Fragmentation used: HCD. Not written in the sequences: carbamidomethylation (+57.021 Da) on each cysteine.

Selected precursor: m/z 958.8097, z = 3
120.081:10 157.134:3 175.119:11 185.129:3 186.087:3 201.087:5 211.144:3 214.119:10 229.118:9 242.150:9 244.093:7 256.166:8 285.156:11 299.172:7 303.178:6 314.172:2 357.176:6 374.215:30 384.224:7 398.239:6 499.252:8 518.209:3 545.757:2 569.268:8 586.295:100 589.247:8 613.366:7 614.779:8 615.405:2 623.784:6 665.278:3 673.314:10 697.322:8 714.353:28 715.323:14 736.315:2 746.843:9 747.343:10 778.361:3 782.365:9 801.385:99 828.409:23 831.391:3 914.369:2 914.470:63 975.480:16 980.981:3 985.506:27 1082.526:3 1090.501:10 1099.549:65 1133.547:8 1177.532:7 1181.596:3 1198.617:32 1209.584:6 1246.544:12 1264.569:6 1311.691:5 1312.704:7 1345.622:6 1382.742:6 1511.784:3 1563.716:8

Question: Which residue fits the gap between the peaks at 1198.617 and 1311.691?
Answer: The two peaks differ by 113.074; this matches leucine or isoleucine (L/I), residue mass 113.084.

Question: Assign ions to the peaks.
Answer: 120.081 [imm. F] | 157.134 [internal-AL-CO] | 175.119 [y1] | 185.129 [internal-AL] | 186.087 [internal-NA] | 201.087 [internal-EA] | 214.119 [internal-VN] | 229.118 [internal-VE] | 242.150 [internal-LQ] | 244.093 [internal-QD] | 256.166 [b3] | 285.156 [internal-VNA] | 299.172 [internal-NAI] | 303.178 [y2] | 314.172 [internal-EAI] | 357.176 [internal-LQD] | 374.215 [y3] | 384.224 [b4] | 398.239 [internal-AIVN] | 499.252 [b5] | 697.322 [b7-H2O] | 714.353 [y6] | 715.323 [b7] | 801.385 [y7] | 828.409 [b8] | 914.470 [y8] | 975.480 [b9] | 985.506 [y9] | 1082.526 [y10-NH3] | 1090.501 [b10] | 1099.549 [y10] | 1177.532 [b11] | 1181.596 [y11-NH3] | 1198.617 [y11] | 1264.569 [b12] | 1311.691 [y12] | 1312.704 [y12+i] | 1345.622 [b13-H2O] | 1382.742 [y13] | 1511.784 [y14] | 1563.716 [b15]

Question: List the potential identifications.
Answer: AALQDSELFDSSVEAIVNAISQPDAQR (99%)

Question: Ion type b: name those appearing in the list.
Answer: b3, b4, b5, b7, b8, b9, b10, b11, b12 and b15.

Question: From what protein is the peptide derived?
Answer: Importin-13 (IPO13, O94829), residues 248 to 274.